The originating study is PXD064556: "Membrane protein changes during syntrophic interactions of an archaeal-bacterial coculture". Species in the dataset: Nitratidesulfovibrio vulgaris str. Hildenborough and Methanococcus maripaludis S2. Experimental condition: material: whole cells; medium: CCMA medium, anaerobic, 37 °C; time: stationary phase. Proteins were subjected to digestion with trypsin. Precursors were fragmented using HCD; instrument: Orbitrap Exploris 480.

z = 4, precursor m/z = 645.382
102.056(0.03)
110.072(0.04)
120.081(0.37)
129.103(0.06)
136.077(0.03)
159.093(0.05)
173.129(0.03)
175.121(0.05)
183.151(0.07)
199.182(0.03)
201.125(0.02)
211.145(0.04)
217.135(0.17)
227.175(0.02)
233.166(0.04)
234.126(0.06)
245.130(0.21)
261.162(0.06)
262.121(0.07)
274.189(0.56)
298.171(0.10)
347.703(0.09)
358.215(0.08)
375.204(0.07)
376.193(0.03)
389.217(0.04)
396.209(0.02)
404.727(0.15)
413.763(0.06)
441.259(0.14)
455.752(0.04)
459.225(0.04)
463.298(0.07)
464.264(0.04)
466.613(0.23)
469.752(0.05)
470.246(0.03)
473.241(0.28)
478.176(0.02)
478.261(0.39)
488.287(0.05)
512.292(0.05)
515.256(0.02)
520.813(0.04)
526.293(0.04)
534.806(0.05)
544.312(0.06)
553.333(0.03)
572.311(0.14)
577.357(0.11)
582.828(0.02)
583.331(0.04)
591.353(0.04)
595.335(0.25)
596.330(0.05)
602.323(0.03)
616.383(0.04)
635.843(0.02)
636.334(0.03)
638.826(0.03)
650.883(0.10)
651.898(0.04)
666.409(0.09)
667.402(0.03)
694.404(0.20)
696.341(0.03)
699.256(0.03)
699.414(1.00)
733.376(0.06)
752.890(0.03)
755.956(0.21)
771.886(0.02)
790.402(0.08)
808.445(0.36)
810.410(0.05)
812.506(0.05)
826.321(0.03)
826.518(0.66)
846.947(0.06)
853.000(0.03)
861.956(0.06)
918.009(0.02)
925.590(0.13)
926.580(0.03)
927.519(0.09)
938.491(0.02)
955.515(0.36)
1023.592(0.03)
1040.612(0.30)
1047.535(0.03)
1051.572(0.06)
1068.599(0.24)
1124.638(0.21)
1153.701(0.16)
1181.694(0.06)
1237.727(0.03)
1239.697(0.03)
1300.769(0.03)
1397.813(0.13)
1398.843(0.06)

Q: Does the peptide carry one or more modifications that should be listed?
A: No reportable modification.

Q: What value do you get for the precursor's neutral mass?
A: In daltons, 2577.499, from (m/z − 1.00728) × 4.

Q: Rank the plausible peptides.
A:
- GRLNPGVNFIIPFIDVPIKVDVR (confident, 99%)

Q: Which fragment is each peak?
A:
699.414 y12++
826.518 y7
274.189 y2
478.261 b9++
120.081 immonium F
808.445 b8
955.515 b9
1040.612 y9
473.241 internal PFID
595.335 b6
1068.599 b10
466.613 y12+++
755.956 y13++
245.130 internal PF
694.404 b7
217.135 internal PF-CO
1153.701 y10
404.727 b8++
572.311 internal PFIDV
441.259 b4
925.590 y8
1397.813 y12
577.357 y10++
298.171 b6++
650.883 y11++
927.519 a9
666.409 a7
347.703 b7++
358.215 internal IPF
262.121 internal NF
463.298 y8++
375.204 internal NFI
183.151 internal IP-CO
1181.694 b11
261.162 internal FI
1051.572 b10-NH3
234.126 internal NF-CO
413.763 y7++
469.752 b9-NH3++
512.292 y9-NH3++
534.806 b10++
812.506 y14++
175.121 y1
488.287 y4
211.145 internal IP
520.813 y9++
616.383 y5
233.166 internal FI-CO
591.353 b11++
526.293 b10-NH3++
389.217 y3
199.182 internal II-CO
1300.769 y11
1023.592 y9-NH3
396.209 b8-NH3++
227.175 internal II
938.491 b9-NH3
582.828 b11-NH3++